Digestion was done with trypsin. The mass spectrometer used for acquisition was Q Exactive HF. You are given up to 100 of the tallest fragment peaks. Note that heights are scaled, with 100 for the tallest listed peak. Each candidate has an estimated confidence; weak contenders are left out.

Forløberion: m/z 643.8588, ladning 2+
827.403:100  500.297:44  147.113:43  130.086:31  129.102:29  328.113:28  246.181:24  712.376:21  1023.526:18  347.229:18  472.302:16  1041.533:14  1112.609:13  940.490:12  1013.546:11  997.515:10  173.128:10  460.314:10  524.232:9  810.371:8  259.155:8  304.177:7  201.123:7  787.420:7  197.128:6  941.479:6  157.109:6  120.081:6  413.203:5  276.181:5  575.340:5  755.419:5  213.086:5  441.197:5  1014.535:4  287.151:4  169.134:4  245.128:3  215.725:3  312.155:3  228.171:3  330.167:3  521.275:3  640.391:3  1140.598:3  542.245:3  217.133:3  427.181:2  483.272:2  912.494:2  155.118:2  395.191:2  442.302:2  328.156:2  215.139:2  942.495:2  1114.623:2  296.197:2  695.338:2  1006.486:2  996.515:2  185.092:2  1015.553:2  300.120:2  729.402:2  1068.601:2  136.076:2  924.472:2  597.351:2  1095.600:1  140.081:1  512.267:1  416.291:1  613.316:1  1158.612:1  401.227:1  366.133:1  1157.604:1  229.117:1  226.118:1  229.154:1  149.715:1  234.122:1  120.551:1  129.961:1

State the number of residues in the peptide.
Length: 11 residues.

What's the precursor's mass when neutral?
M = (m/z − 1.00728) × 2 = 1285.703 Da.

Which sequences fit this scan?
RFPVPDDITVK
Estimated confidence: 99%

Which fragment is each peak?
b7+: 827.40
b4+: 500.30
y1+: 147.11
y1-NH3+: 130.09
y1-H2O+: 129.10
internal PDD: 328.11
y2+: 246.18
b6+: 712.38
b9-H2O+: 1023.53
y3+: 347.23
a4+: 472.30
b9+: 1041.53
a10+: 1112.61
b8+: 940.49
a9+: 1013.55
internal TV-CO: 173.13
y4+: 460.31
internal PVPDD: 524.23
b7-NH3+: 810.37
b2+: 304.18
internal TV: 201.12
y7+: 787.42
internal PV: 197.13
immonium F: 120.08
a2+: 276.18
y5+: 575.34
internal PD: 213.09
internal PDDI: 441.20
b2-NH3+: 287.15
internal PV-CO: 169.13
internal FP: 245.13
internal VPD: 312.16
y2-H2O+: 228.17
internal DIT: 330.17
b9++: 521.28
b10+: 1140.60
internal PDDIT: 542.25
internal FP-CO: 217.13
internal VPDD: 427.18
b4-NH3+: 483.27
a8+: 912.49
y4-H2O+: 442.30
internal IT: 215.14
internal PD-CO: 185.09
b5+: 597.35
b9-H2O++: 512.27
b3+: 401.23
internal DI: 229.12
y2-NH3+: 229.15

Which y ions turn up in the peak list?
y1, y2, y3, y4, y5 and y7.